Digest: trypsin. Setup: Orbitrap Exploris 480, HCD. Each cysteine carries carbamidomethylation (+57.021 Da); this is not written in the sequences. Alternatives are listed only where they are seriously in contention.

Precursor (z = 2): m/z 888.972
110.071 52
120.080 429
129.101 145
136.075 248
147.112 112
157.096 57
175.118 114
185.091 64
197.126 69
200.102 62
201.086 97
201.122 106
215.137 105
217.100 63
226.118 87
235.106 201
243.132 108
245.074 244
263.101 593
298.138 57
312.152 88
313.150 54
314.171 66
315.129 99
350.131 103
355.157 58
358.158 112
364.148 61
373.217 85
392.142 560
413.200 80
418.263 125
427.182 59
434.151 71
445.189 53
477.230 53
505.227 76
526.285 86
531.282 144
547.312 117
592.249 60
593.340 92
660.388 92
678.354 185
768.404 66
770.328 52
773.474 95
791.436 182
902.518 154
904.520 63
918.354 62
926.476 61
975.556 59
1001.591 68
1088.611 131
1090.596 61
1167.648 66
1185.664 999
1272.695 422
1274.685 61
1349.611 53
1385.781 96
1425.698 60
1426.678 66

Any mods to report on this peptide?
No modifications to list.

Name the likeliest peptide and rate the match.
FDELSPSVELLETGIK [0.99]

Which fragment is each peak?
[(1185.664, "y11"), (263.101, "b2"), (392.142, "b3"), (120.080, "imm F"), (1272.695, "y12"), (245.074, "int. DE"), (235.106, "a2"), (902.518, "y8"), (129.101, "y1-H2O"), (1088.611, "y10"), (418.263, "y4"), (547.312, "y5"), (358.158, "int. DEL"), (147.112, "y1"), (243.132, "int. EL"), (201.122, "int. LS"), (215.137, "int. EL-CO"), (1385.781, "y13"), (773.474, "y7"), (593.340, "y11(2+)"), (660.388, "y6"), (526.285, "int. PSVEL"), (413.200, "int. PSVE"), (505.227, "b4"), (1001.591, "y9"), (1167.648, "y11-H2O"), (185.091, "int. SP"), (364.148, "a3"), (157.096, "int. SP-CO"), (477.230, "a4"), (445.189, "int. DELS")]

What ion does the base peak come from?
m/z 1185.664, ion y11, the last 11 residues (PSVELLETGIK), charge 1+.